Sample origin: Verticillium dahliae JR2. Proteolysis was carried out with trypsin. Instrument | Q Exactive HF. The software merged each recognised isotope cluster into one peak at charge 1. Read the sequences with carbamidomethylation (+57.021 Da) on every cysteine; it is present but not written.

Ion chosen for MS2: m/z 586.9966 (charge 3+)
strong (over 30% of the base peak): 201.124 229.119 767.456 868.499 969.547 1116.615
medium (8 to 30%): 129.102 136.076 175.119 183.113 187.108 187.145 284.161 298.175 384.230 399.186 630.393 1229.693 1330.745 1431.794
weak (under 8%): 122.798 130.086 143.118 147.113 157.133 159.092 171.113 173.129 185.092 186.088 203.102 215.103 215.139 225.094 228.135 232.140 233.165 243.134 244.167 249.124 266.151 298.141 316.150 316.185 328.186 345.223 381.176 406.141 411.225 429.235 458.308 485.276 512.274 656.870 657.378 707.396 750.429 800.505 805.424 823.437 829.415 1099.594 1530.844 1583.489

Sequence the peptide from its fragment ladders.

The uncharged mass of the precursor at m/z 586.9966 (3+) is 1757.968 Da.

y series (read from the C-terminus; start 19.018, water plus a proton):
y1 175.119: +156.101 = R
y2 232.140: +57.021 = G
y3 345.223: +113.083 = L/I
y4 458.308: +113.085 = L/I
y6 630.393: +172.085 = a gap (could be A + T, in either order)
y7 767.456: +137.063 = H
y8 868.499: +101.043 = T
y9 969.547: +101.048 = T
y10 1116.615: +147.068 = F
y11 1229.693: +113.078 = L/I
y12 1330.745: +101.052 = T
y13 1431.794: +101.049 = T
The gap from the last y ion to the whole peptide (MH+) is 327.18, which corresponds to a gap (residues unknown)

b ions: N-terminus first, starting mass one proton (1.007):
b2 229.119: +228.112 = a gap (could be D + L/I, or E + V, or M + P, in either order)
b3 328.186: +99.067 = V
b4 429.235: +101.049 = T

Combined: {228.112}VTTLFTTH{172.085}LLGR. These steps give only the mass of each gap. L = Leu or Ile.

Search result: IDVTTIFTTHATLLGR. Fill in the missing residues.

ID accounts for the 228.112 gap (calc. 228.111).
AT accounts for the 172.085 gap (calc. 172.085).
The whole peptide comes to 1757.968 Da, against 1757.968 measured.

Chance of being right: 99%
Assigned peaks: internal LG-CO (143.118); internal LG (171.113); y1+ (175.119); internal TT-H2O (185.092); internal DV-CO (187.108); internal TI-CO (187.145); a2+ (201.124); internal TT (203.102); internal DV (215.103); internal TI (215.139); b2+ (229.119); y2+ (232.140); internal FT (249.124); internal DVT-H2O (298.141); internal TTI-H2O (298.175); internal DVT (316.150); internal TTI (316.185); b3+ (328.186); y3+ (345.223); y7++ (384.230); b4-H2O+ (411.225); b4+ (429.235); y4+ (458.308); y9++ (485.276); b5-H2O+ (512.274); y6+ (630.393); y12-H2O++ (656.870); y12-H2O++ isotope (657.378); y13-H2O++ (707.396); y7-NH3+ (750.429); y7+ (767.456); y8+ (868.499); y9+ (969.547); y10-NH3+ (1099.594); y10+ (1116.615); y11+ (1229.693); y12+ (1330.745); y13+ (1431.794)